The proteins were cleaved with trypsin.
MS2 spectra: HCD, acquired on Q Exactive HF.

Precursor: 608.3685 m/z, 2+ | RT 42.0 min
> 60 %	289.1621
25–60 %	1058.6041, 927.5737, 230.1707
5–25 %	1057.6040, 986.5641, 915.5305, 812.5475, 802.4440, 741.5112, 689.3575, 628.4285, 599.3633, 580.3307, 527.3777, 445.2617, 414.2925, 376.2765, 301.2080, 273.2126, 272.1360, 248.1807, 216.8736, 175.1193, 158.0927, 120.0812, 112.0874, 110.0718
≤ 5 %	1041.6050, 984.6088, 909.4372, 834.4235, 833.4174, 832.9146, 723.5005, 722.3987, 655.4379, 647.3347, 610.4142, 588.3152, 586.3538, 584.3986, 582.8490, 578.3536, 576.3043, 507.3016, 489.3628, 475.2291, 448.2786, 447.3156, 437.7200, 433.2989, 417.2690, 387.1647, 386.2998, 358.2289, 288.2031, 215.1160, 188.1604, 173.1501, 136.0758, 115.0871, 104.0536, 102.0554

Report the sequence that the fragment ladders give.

Precursor neutral mass is 1214.722 Da (m/z 608.3685, charge state 2+).

y ladder (C-terminus first), start = water + proton (19.018):
y1 175.1193: +156.1015 = R
y ion 289.1621: +114.0428 = a gap consistent with N, or G + G
y ion 475.2291: +186.0670 = maybe W, or A + D, or E + G; order not shown
y ion 588.3152: +113.0861 = L/I
y ion 689.3575: +101.0423 = T
y ion 802.4440: +113.0865 = L/I
y ion 915.5305: +113.0865 = L/I
Step from the final y ion to the whole peptide (MH+): 300.20 = A with the terminal +229.16

The b ladder begins at 1.007 (a proton) and is read from the N-terminus:
b1 301.2080: +300.2007 = A with the terminal +229.16
b2 414.2925: +113.0845 = L/I
b3 527.3777: +113.0852 = L/I
b4 628.4285: +101.0508 = T
b5 741.5112: +113.0827 = L/I
b6 812.5475: +71.0363 = A
b7 927.5737: +115.0262 = D
b8 984.6088: +57.0351 = G
Gap from the last b ion to MH+ - H2O: 213.11 = maybe G + R, or N + V; order not shown

Across the two ladders, b 984.6088 to the complement of y 175.1193: 57.01 = G

The sequence assigned to this spectrum is [+229.1629]-ALLTLADGGR, and its computed mass is 1214.719 Da. The steps do not tell L from I, so the letters chosen there are not shown by the ladders.

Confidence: 0.99
Fragment ions: {"imm(R-NH3)": 112.0874, "y1-NH3+": 158.0927, "y1+": 175.1193, "y2-NH3+": 215.1160, "cleaved tag": 230.1707, "y3-NH3+": 272.1360, "a1+": 273.2126, "y3+": 289.1621, "b1+": 301.2080, "a2+": 386.2998, "y4-NH3+": 387.1647, "b2+": 414.2925, "y5+": 475.2291, "b3+": 527.3777, "y6+": 588.3152, "p-H2O++": 599.3633, "b4-H2O+": 610.4142, "b4+": 628.4285, "y7+": 689.3575, "b5-H2O+": 723.5005, "b5+": 741.5112, "y8+": 802.4440, "b6+": 812.5475, "y9+": 915.5305, "b7+": 927.5737, "b8+": 984.6088, "b9+": 1041.6050}